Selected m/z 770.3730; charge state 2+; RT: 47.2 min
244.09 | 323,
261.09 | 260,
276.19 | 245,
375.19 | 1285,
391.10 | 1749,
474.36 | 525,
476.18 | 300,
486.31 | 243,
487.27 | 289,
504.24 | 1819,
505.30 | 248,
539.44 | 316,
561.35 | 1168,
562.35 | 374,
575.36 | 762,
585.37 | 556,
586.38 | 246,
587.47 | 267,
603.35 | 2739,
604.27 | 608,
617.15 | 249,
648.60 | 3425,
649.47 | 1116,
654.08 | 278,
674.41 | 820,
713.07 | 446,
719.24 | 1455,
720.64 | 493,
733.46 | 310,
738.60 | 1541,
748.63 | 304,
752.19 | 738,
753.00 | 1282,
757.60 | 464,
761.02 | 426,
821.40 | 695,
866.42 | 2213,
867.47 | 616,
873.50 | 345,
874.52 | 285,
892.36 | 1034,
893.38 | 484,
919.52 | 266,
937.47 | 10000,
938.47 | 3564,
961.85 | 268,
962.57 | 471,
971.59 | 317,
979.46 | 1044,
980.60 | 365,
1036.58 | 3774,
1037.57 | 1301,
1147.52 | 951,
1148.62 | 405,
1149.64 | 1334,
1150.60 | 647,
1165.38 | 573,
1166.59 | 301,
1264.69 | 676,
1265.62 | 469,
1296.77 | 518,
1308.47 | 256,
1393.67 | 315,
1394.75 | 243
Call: DQM[Oxidation]LVAM[Oxidation]ASSVVEK (prob. 99%)
Modified residues: oxidation on M3 and oxidation on M7 | Theoretical neutral mass: 1538.7320 Da | Matched intensity: 81% | Bonds covered: 13 of 13 | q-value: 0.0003 | Neutral mass: 1538.731 Da
Ions assigned:
- b2, 244.09
- y2, 276.19
- y3, 375.19
- b3, 391.10
- y4, 474.36
- a4, 476.18
- b4-H2O, 486.31
- b4-NH3, 487.27
- b4, 504.24
- b4 isotope, 505.30
- y5, 561.35
- y5 isotope, 562.35
- b5-H2O, 585.37
- b5, 603.35
- b5 isotope, 604.27
- y12++ or y6, 648.60
- b6, 674.41
- y13++, 713.07
- y7, 719.24
- b7, 821.40
- y8, 866.42
- y8 isotope, 867.47
- b8, 892.36
- b8 isotope, 893.38
- y9-H2O, 919.52
- y9, 937.47
- y9 isotope, 938.47
- b9-NH3, 962.57
- b9, 979.46
- b9 isotope, 980.60
- y10, 1036.58
- y10 isotope, 1037.57
- b11-H2O, 1147.52
- y11, 1149.64
- y11 isotope, 1150.60
- b12, 1264.69
- b12 isotope, 1265.62
- y12, 1296.77
- b13, 1393.67
- b13 isotope, 1394.75

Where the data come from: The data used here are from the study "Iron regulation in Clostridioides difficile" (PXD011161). The sample comes from Clostridioides difficile 050-P50-2011. The study examines how Clostridioides difficile adapts to iron limitation and what role the ferric uptake regulator Fur plays, using transcriptomics, proteomics and metabolomics. Wild type and a fur mutant were grown in minimal medium with low (0.2 µM) or high (15 µM) iron and harvested in exponential phase. Experimental condition: material: cells (cytoplasmic proteome); genotype: wild type; treatment: high iron; dose: 15 µM iron; time: exponential growth phase; medium: Clostridium difficile minimal medium (CDMM). The protease here was trypsin. Note that the data were acquired on LTQ Orbitrap Elite with CID fragmentation. Expect fragment mass errors of up to 0.5 m/z.